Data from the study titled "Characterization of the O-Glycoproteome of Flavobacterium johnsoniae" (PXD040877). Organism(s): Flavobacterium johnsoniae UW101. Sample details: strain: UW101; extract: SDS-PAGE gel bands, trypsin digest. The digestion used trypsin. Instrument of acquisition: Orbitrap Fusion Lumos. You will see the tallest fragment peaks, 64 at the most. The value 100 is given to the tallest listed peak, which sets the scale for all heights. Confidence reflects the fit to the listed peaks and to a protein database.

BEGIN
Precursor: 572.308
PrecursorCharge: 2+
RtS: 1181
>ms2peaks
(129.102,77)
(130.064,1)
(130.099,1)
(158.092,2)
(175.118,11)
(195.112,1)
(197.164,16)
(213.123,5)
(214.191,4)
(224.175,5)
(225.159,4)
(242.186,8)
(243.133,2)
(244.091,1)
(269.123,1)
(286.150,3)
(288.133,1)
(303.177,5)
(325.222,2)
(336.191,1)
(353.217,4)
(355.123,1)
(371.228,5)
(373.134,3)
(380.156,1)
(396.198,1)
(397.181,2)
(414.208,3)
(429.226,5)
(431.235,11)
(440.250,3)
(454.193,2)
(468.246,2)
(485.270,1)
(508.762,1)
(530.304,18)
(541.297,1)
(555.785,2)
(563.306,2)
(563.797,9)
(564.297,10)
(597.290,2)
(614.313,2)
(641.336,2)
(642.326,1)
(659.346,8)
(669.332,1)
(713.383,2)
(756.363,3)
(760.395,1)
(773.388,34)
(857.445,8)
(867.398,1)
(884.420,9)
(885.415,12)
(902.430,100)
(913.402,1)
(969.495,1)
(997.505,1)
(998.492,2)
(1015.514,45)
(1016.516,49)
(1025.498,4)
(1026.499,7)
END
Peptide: KIENEVQQR
Probability: 0.99
Modifications: none | Formula: C47H82N16O17 | Calculated mass: 1142.6044 Da | Matched intensity: 70% | Bonds covered: 8 of 8 | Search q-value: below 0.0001 | Species: Flavobacterium johnsoniae | Measured neutral mass: 1142.601 Da
Fragment assignments: y1-NH3 = 158.092, y1 = 175.118, a2 = 214.191, b2-H2O = 224.175, b2-NH3 = 225.159, b2 = 242.186, IE internal = 243.133, EN internal = 244.091, y2-NH3 = 286.150, y2 = 303.177, b3-H2O = 353.217, ENE-H2O internal = 355.123, b3 = 371.228, ENE internal = 373.134, y3-NH3 = 414.208, y3 = 431.235, b4-NH3 = 468.246, b4 = 485.270, y4 = 530.304, prec-H2O^2 = 563.306, prec-NH3^2 = 563.797, prec-NH3^2 isotope = 564.297, b5-NH3 = 597.290, b5 = 614.313, y5-H2O = 641.336, y5 = 659.346, b6 = 713.383, y6-NH3 = 756.363, y6 = 773.388, y7-H2O = 884.420, y7 = 902.430, b8 = 969.495, y8-H2O = 997.505, y8-NH3 = 998.492, y8 = 1015.514, y8 isotope = 1016.516